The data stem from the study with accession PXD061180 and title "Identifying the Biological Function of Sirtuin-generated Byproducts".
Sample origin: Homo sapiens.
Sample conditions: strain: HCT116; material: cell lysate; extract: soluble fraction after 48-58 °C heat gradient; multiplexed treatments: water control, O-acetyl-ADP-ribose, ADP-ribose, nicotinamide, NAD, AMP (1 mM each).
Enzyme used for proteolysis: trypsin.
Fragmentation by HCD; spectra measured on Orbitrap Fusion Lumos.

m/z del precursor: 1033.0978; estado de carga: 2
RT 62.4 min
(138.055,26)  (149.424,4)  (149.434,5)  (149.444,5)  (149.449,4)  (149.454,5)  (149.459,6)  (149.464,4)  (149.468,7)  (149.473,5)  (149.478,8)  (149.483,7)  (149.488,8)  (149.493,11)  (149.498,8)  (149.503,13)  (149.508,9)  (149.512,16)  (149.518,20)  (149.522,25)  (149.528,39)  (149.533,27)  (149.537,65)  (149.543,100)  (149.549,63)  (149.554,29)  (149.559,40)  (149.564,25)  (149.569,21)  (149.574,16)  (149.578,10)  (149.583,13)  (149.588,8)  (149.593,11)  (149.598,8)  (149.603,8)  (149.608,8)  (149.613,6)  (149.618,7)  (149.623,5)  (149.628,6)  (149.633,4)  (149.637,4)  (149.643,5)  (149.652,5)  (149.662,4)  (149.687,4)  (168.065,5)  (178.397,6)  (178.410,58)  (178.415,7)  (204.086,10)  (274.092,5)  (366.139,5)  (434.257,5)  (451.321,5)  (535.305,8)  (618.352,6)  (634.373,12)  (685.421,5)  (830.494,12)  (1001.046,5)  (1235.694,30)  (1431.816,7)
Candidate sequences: {"[TMTpro]-ETVPVPPEGVASFK[TMTpro]": 0.90}
PTMs: a TMTpro tag on the N-terminus and a TMTpro tag on K14 | Chemical formula: C83[13C]14H155N17[15N]4O27 | Precursor error: +2.8 ppm | From protein: E3 ubiquitin-protein ligase TRIM56 (TRIM56, Q9BRZ2) | Protein positions: 61-74 | Taxon: Homo sapiens
Matched peaks: 451.321 [y1]; 685.421 [y3]; 1235.694 [y9]; 618.352 [y9++]; 1431.816 [y11]; 434.257 [b1]; 535.305 [b2]; 634.373 [b3]; 830.494 [b5]